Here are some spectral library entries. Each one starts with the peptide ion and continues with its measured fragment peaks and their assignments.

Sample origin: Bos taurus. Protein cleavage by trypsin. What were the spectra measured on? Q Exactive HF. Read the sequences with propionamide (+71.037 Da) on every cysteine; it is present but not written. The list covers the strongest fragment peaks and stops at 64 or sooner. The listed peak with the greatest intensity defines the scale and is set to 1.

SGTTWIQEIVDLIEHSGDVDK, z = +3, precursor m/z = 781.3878
242.151  1.00 IQ internal
1206.644  0.83
905.461  0.66 b16++
1020.550  0.61
1227.587  0.60 y11+
886.399  0.60 y8+
1326.657  0.58 y12+
840.409  0.58 y15-NH3++
185.129  0.50
212.962  0.49
329.146  0.49 b4-H2O+
1119.600  0.45
999.483  0.45 y9+
288.132  0.39
201.125  0.39
757.350  0.38 y7+
949.490  0.36
185.092  0.34
311.135  0.34
515.226  0.33 b5-H2O+
371.192  0.32 IQE internal
785.391  0.31
868.377  0.30 y8-H2O+
1112.567  0.30 y10+
1228.563  0.29
848.929  0.29 y15++
361.207  0.28 y3+
720.376  0.27 y13++
1376.737  0.25
834.479  0.25
620.286  0.24 y6+
173.129  0.24
999.009  0.24
258.107  0.24
1051.042  0.24
1019.517  0.24
327.238  0.23
1724.824  0.22
628.307  0.22 b6-H2O+
228.097  0.21 b3-H2O+
262.141  0.20 y2+
1568.788  0.20 y14+
1439.744  0.20 y13+
948.500  0.20
246.110  0.19 b3+
484.280  0.18 IQEI internal
442.270  0.17
Probability correct: 99%

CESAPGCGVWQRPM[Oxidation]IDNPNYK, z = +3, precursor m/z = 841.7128
1031.483  1.00 y17++
999.488  0.59 y17-CH4SO++
304.096  0.45 b2+
391.128  0.36 b3+
276.101  0.27 a2+
1110.527  0.26 y19++
444.156  0.26 b4-H2O+
688.327  0.24
373.120  0.23 b3-H2O+
635.312  0.18 y5+
212.973  0.16
687.991  0.16
1067.001  0.15 y18++
199.072  0.13
521.275  0.13 y4+
1202.548  0.12
1427.643  0.12
1078.521  0.11 y19-CH4SO++
867.432  0.11 y14++
528.195  0.10
983.465  0.09 y16++ iso1
1023.472  0.09
954.458  0.08 y15++
1541.682  0.08
1034.998  0.08 y18-CH4SO++
786.407  0.08
462.164  0.08 b4+
824.383  0.07
1022.483  0.07 y17-H2O++
1363.624  0.07
982.958  0.07 y16++
887.450  0.07
632.310  0.06 y10++
990.988  0.06
485.225  0.06
416.158  0.06
876.900  0.06
310.178  0.06 y2+
1203.031  0.06
1170.551  0.05
789.369  0.05 y12++
711.676  0.05 y18+++
1202.034  0.05
926.442  0.05
771.339  0.05
181.061  0.05
723.342  0.05
Probability correct: 99%

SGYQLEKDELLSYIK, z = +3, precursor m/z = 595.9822
136.076  1.00 imm. Y
223.108  0.68
129.102  0.36 y1-H2O+
506.273  0.35
147.113  0.29 y1+
940.446  0.26
510.290  0.23 y4+
272.171  0.22
623.373  0.21 y5+
831.399  0.19
731.395  0.19 y12-NH3++
212.971  0.19
619.351  0.17
734.381  0.16
130.086  0.14 y1-NH3+
980.516  0.12 y8+
251.102  0.12
676.372  0.11
292.128  0.11
1050.479  0.10 b9+
963.456  0.10
201.123  0.09
260.196  0.09 y2+
175.119  0.09
730.906  0.08 y12-H2O++
973.515  0.08
145.061  0.08 b2+
143.118  0.08
486.257  0.07 LEKD internal
419.238  0.07
207.114  0.07
739.908  0.06 y12++
1318.019  0.06
675.883  0.06 y11++
181.096  0.06
145.143  0.06
242.111  0.06
349.148  0.06 GYQ internal
857.749  0.06
587.278  0.06
551.407  0.06
Probability correct: 99%